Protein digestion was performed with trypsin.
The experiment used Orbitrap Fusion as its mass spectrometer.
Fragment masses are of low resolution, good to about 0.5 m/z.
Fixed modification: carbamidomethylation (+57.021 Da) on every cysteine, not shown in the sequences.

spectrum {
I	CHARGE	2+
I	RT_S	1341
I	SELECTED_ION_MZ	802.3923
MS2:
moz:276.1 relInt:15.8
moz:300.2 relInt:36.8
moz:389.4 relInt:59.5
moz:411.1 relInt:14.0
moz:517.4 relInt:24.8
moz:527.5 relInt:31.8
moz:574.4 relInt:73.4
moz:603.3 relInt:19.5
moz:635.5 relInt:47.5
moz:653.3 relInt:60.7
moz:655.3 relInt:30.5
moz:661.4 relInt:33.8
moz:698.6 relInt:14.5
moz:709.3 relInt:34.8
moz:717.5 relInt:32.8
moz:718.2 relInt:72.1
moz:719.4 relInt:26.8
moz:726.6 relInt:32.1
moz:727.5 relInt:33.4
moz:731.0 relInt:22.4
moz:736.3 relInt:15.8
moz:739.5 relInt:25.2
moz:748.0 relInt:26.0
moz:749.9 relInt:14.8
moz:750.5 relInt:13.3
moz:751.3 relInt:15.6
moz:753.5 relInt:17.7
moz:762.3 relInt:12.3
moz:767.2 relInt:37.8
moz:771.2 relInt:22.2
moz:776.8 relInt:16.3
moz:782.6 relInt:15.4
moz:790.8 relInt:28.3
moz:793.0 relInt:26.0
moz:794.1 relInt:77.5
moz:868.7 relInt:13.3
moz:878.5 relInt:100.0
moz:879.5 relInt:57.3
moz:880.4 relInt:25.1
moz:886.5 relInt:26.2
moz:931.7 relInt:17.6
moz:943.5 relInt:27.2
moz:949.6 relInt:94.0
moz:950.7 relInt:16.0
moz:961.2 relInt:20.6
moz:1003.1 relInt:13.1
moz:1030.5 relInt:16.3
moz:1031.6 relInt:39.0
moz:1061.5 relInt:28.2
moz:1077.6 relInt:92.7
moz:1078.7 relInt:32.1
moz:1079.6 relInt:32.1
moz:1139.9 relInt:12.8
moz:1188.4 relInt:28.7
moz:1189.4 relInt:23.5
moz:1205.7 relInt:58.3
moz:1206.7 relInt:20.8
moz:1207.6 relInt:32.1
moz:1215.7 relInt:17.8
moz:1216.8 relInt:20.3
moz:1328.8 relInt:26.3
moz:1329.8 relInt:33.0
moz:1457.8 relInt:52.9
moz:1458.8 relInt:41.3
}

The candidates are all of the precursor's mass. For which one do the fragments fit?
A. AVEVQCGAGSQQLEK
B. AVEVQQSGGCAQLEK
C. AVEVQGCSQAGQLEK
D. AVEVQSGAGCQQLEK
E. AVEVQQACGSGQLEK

E
Per candidate, the matched b and y ions number 14 for A, 17 for B, 16 for C, 14 for D and 24 for E.

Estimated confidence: confident
Explained peaks:
y2+	276.1
b3+	300.2
y3+	389.4
y4+	517.4
b5+	527.5
y5+	574.4
y12++	653.3
b6+	655.3
y6+	661.4
y13++	717.5
b7+	726.6
y14++	767.2
y8+	878.5
y8+ isotope	879.5
b8+	886.5
b9+	943.5
y9+	949.6
y9+ isotope	950.7
b10+	1030.5
y10+	1077.6
y10+ isotope	1078.7
y11+	1205.7
y11+ isotope	1206.7
b12+	1215.7
b13+	1328.8
b14+	1457.8
b14+ isotope	1458.8